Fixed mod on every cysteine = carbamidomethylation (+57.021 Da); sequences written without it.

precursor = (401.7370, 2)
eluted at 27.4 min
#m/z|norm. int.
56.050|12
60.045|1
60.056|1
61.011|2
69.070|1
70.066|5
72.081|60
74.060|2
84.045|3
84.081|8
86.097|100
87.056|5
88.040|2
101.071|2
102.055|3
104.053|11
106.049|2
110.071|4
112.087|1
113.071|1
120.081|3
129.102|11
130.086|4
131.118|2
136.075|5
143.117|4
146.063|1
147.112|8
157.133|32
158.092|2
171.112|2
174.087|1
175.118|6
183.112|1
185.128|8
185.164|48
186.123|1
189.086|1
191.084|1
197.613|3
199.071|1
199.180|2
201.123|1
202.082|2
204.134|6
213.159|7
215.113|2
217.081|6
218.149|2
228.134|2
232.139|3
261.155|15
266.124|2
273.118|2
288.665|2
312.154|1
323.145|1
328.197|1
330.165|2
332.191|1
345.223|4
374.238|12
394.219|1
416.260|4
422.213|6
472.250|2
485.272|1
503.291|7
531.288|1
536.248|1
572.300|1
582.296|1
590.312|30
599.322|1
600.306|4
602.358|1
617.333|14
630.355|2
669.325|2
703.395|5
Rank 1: VISELGGK - near certain
Molecular formula: C35H63N9O12
Precursor mass error: -0.2 ppm
Species: Sparus aurata
Residues whose order the peaks leave open: S3-E4
Explained peaks: 147.112 -> y1 | 204.134 -> y2 | 261.155 -> y3 | 374.238 -> y4 | 590.312 -> y6 | 703.395 -> y7 | 213.159 -> b2 | 129.102 -> y1-H2O | 130.086 -> y1-NH3 | 186.123 -> y2-H2O | 485.272 -> y5-H2O | 572.300 -> y6-H2O | 185.164 -> a2 | 143.117 -> int LG-CO | 171.112 -> int LG | 183.112 -> int IS-H2O | 189.086 -> int SE-CO | 199.071 -> int SE-H2O | 201.123 -> int IS | 217.081 -> int SE | 228.134 -> int LGG | 312.154 -> int ISE-H2O | 330.165 -> int ISE | 60.045 -> immonium S | 72.081 -> immonium V | 84.045 -> immonium E-H2O | 84.081 -> immonium K-NH3 | 86.097 -> immonium L/I | 102.055 -> immonium E

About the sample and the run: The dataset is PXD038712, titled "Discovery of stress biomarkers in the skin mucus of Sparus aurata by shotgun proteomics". Derived from Sparus aurata. Protein digestion was performed with trypsin. Run on Q Exactive.